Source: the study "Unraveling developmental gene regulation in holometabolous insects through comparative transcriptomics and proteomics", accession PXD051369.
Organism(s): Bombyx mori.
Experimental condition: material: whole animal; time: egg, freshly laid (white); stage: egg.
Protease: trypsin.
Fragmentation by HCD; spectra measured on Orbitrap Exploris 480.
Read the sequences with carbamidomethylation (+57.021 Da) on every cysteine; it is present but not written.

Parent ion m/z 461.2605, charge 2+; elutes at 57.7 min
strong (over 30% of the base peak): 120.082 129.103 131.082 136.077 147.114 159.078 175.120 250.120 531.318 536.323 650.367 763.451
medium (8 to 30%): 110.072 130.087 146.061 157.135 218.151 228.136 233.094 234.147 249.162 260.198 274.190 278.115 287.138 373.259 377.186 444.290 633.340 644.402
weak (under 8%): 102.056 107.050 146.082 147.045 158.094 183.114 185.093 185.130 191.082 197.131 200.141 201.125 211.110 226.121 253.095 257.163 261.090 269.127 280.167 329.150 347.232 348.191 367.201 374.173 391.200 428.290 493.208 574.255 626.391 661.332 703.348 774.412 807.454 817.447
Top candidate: SAINYVVR
Posterior probability: 90%
Modified residues: none | Formula: C41H68N12O12 | Precursor error: -1.6 ppm | Matched intensity: 47% | Protein's organism: Bombyx mori | Neutral mass: 920.506 Da | Residues whose order the peaks leave open: S1-A2
Fragment matches:
* 131.082 = a2
* 136.077 = imm. Y
* 157.135 = internal-AI-CO
* 158.094 = y1-NH3
* 159.078 = b2
* 175.120 = y1
* 185.130 = internal-AI
* 200.141 = internal-IN-CO
* 228.136 = internal-IN
* 257.163 = y2-NH3
* 274.190 = y2
* 373.259 = y3
* 377.186 = internal-NYV
* 536.323 = y4
* 633.340 = y5-NH3
* 650.367 = y5
* 763.451 = y6
Looks chimeric with: NYLSPSLK (2+), giving y1 147.114, y2 260.198, b2 278.115, y3 347.232, b3 391.200, y5 531.318, y6 644.402